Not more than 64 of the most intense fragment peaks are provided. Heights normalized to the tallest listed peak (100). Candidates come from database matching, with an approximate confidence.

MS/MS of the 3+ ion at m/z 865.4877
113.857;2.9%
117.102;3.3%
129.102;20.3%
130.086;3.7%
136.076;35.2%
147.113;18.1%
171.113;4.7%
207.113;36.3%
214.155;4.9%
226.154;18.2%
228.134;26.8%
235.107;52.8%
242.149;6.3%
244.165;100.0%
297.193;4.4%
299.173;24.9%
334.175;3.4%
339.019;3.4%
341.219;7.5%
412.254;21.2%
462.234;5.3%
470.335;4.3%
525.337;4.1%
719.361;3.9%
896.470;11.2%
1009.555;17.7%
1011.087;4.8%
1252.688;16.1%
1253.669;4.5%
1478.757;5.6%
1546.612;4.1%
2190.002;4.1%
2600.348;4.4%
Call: YAVQLINALIQDPAKELEDLIPK
ID confidence: 90%
Lower-ranked matches: -
PTMs: none
Monoisotopic mass: 2593.4367 Da
Precursor error: +1.8 ppm
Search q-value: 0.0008
Protein's organism: Homo sapiens
Precursor neutral mass: 2593.441 Da
Stretches of unproven order: Y1-A2, L5-D19
Fragment matches:
113.857;2.9% [?]
117.102;3.3% [?]
129.102;20.3% [y1-H2O]
130.086;3.7% [y1-NH3]
136.076;35.2% [imm(Y)]
147.113;18.1% [y1]
171.113;4.7% [internal-AV]
207.113;36.3% [a2]
214.155;4.9% [internal-QL-CO]
226.154;18.2% [y2-H2O]
228.134;26.8% [internal-VQ]
235.107;52.8% [b2]
242.149;6.3% [internal-QL]
244.165;100.0% [y2]
297.193;4.4% [internal-PAK]
299.173;24.9% [internal-AVQ]
334.175;3.4% [b3]
339.019;3.4% [?]
341.219;7.5% [internal-VQL]
412.254;21.2% [internal-AVQL]
462.234;5.3% [b4]
470.335;4.3% [y4]
525.337;4.1% [?]
719.361;3.9% [?]
896.470;11.2% [?]
1009.555;17.7% [?]
1011.087;4.8% [?]
1252.688;16.1% [?]
1253.669;4.5% [?]
1478.757;5.6% [?]
1546.612;4.1% [?]
2190.002;4.1% [?]
2600.348;4.4% [?]

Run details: The sample material stems from Homo sapiens. Affinity-based chemoproteomics was used to find protein targets of the G9a/GLP inhibitor UNC0638 and its inactive control UNC0737. A biotinylated UNC0638 analogue on streptavidin beads enriched binders from MCF7 or PBMC lysates pre-incubated with DMSO, UNC0638 or UNC0737 as competitors. Recorded for this sample: strain: MCF7; material: whole cell lysate; extract: affinity pull-down on immobilised UNC0965 (biotinylated UNC0638). Proteins were digested with trypsin. Note that the instrument was Q Exactive. Charge deconvolution was applied to those fragments whose charge was readable.